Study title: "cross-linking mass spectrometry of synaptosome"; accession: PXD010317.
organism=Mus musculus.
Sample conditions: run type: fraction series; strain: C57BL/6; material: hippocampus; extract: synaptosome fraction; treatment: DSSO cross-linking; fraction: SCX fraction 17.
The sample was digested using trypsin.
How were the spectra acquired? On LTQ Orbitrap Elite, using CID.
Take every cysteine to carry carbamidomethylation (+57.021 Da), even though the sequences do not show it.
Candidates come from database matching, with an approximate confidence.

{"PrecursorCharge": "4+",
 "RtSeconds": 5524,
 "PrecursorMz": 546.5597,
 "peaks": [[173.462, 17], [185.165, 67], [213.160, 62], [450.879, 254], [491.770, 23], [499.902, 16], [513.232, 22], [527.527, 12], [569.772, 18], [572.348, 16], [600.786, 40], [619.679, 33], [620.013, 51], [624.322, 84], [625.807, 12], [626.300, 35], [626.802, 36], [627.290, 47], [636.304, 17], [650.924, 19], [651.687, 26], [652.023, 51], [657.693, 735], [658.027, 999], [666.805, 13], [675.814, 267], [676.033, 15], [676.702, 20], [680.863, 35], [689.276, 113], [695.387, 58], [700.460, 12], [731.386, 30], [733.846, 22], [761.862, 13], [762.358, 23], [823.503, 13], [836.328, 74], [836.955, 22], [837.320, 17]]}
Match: VINGKPITIFQERDPTNIK
Est. probability: 90%
Modifications: none; Monoisotopic mass: 2182.2110 Da; Share of listed intensity explained: 63%; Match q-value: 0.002; Measured neutral mass: 2182.210 Da; Stretches of unproven order: G4-I7, F10-K19
Matched peaks:
  185.165 a(2)
  213.160 b(2)
  619.679 y(16)+++
  620.013 y(16)+++ isotope
  624.322 y(10)++
  657.693 y(17)+++
  658.027 y(17)+++ isotope
  680.863 y(11)++
  695.387 y(18)+++
  731.386 y(12)++
  823.503 b(8)